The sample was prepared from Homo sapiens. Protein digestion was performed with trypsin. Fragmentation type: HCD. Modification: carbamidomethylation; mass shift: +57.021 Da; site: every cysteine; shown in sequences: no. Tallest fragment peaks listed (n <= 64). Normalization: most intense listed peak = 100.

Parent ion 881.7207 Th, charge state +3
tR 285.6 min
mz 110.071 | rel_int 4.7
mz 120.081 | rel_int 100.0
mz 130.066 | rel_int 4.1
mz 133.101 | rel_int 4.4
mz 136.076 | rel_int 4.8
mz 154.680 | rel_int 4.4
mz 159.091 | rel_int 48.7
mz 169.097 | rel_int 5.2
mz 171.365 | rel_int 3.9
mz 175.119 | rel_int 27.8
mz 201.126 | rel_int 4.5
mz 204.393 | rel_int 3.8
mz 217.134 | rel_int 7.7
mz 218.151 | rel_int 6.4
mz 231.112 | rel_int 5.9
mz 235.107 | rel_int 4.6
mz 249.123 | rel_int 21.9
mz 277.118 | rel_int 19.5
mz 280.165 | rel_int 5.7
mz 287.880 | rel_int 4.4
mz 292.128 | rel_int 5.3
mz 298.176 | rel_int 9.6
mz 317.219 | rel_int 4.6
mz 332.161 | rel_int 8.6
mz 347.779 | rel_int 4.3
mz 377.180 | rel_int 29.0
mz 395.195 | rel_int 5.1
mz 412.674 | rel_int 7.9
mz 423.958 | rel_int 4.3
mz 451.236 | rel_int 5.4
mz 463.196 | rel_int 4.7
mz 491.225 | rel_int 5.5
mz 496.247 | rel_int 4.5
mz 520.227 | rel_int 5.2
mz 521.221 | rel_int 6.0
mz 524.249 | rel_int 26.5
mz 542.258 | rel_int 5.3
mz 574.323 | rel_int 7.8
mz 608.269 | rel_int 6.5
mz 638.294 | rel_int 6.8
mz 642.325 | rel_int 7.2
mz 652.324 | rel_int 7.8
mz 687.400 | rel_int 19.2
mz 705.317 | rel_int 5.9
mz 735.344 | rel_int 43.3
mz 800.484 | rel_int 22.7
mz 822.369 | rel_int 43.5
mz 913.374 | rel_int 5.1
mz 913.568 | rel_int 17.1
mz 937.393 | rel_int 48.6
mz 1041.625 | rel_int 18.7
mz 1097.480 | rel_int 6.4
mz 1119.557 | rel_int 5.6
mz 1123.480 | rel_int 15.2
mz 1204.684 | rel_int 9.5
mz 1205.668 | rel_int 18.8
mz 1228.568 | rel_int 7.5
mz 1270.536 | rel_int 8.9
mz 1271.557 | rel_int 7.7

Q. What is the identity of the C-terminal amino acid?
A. That is arginine (R).

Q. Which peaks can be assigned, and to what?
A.
175.119  y1 +R
377.180  y3 +SD
491.225  y4 +N
638.294  y5 +F
735.344  y6 +P
822.369  y7 +S
937.393  y8 +D
1123.480  y9 +W
1270.536  y10 +F
277.118  b2 +EF
1097.480  b10
463.196  b4-H2O
520.227  b5-H2O
249.123  a2
235.107  internal-FS
332.161  internal-PFS
608.269  internal-PFSFE
120.081  imm(F)
159.091  imm(W)

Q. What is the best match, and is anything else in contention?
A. {"EFFGGLDPFSFEFWDSPFNSDR": "99%"}
Another precursor seems to contribute: QPVSFYQLLLQEVAK, 2+, precursor 881.99. Ions: y2 218.151, y3 317.219, y5 574.323, y6 687.400, y7 800.484, y8 913.568, y9 1041.625